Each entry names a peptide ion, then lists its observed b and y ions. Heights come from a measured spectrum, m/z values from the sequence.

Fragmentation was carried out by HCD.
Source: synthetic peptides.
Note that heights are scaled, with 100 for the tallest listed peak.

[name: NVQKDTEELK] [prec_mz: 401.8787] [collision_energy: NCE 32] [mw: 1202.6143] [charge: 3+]
mass	abundance	Annotation
147.113	100	y1
214.119	11	b2
260.197	64	y2
389.239	27	y3
431.729	19	y7++
518.282	23	y4
545.293	6	y9++
619.330	16	y5
734.357	36	y6
862.452	12	y7

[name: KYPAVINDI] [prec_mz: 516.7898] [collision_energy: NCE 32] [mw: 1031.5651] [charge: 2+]
mass	abundance	Annotation
132.102	54	y1
247.129	50	y2
292.166	23	b2
361.172	20	y3
460.255	23	b4
474.256	11	y4
559.324	100	b5
672.408	38	b6
741.414	16	y7
786.451	16	b7
901.478	57	b8

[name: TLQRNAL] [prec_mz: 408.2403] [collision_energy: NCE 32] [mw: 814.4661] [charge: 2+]
mass	abundance	Annotation
132.102	10	y1
203.139	2	y2
215.139	8	b2
307.174	1	b5++
473.283	11	y4
499.299	3	b4
601.342	100	y5
613.342	7	b5
684.379	5	b6
714.426	13	y6

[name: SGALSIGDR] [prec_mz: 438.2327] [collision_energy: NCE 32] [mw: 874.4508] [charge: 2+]
mass	abundance	Annotation
145.061	35	b2
175.119	21	y1
216.098	50	b3
290.146	2	y2
329.182	3	b4
330.687	1	y6++
347.167	24	y3
460.251	26	y4
547.283	100	y5
660.367	33	y6
731.405	9	y7
788.426	3	y8

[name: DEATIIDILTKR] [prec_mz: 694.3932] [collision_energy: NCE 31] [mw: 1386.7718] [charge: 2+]
mass	abundance	Annotation
175.119	11	y1
245.077	53	b2
303.214	3	y2
316.114	29	b3
404.262	12	y3
417.162	38	b4
429.774	7	y7++
486.316	13	y8++
517.346	15	y4
530.246	12	b5
536.840	27	y9++
572.358	30	y10++
630.430	23	y5
636.880	7	y11++
643.330	5	b6
745.457	56	y6
758.357	2	b7
858.541	100	y7
871.441	1	b8
971.625	46	y8
1072.672	31	y9
1143.710	14	y10

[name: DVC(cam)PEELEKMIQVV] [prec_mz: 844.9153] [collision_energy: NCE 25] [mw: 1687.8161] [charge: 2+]
mass	abundance	Annotation
118.086	9	y1
215.103	14	b2
217.155	55	y2
345.213	43	y3
375.133	100	b3
458.297	3	y4
550.750	4	b9++
601.229	4	b5
616.270	20	b10++
657.852	48	y11++
672.812	29	b11++
717.433	12	y6
730.271	10	b6
736.842	94	b12++
737.868	78	y12++
786.376	96	b13++
843.355	14	b7
846.475	13	y7
959.559	13	y8
972.398	19	b8
1088.602	6	y9
1100.493	4	b9
1217.645	6	y10
1231.533	17	b10
1314.697	58	y11
1344.617	39	b11
1472.676	13	b12

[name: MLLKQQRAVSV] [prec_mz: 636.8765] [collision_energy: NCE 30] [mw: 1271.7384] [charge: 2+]
mass	abundance	Annotation
118.086	7	y1
205.118	18	y2
245.132	100	b2
358.216	16	b3
449.768	12	b7++
458.272	38	y8++
485.287	19	b8++
514.814	72	y9++
531.325	12	y5
534.821	85	b9++
571.356	16	y10++
578.337	49	b10++
614.369	17	b5
659.383	28	y6
787.442	83	y7
915.537	55	y8
1028.621	45	y9

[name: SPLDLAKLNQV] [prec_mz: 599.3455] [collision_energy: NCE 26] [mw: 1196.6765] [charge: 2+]
mass	abundance	Annotation
185.092	43	b2
246.145	10	y2
298.176	37	b3
413.203	73	b4
526.287	31	b5
540.806	36	b10++
555.830	77	y10++
597.324	27	b6
601.367	27	y5
672.404	68	y6
725.419	12	b7
785.488	47	y7
838.503	24	b8
900.515	100	y8
952.546	24	b9
1013.599	54	y9
1080.605	18	b10